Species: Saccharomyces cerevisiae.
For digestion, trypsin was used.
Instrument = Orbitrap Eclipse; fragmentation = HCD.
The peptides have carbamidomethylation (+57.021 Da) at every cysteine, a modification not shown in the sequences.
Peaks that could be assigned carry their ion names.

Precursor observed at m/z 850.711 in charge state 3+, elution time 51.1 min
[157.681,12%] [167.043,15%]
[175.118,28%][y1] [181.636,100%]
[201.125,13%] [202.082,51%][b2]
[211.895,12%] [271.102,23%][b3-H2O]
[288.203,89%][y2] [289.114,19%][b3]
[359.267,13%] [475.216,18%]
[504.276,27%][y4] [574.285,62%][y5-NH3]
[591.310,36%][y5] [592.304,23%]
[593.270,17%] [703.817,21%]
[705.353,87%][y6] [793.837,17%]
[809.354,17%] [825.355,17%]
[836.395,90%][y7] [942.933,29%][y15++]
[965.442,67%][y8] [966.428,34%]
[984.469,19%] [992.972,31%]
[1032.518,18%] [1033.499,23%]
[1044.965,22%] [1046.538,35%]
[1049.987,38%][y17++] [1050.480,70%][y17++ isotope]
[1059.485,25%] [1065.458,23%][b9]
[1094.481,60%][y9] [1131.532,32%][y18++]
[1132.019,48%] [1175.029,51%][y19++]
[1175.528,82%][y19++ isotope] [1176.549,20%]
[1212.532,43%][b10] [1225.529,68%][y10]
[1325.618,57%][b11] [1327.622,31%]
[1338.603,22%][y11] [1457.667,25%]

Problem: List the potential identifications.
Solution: SNSYDVNREFLMEEMNSTDLR (confident, 99%)

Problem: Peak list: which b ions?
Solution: b2, b3, b9, b10 and b11.

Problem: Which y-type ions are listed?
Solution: y1, y2, y4, y5, y6, y7, y8, y9, y10, y11, y15, y17, y18 and y19.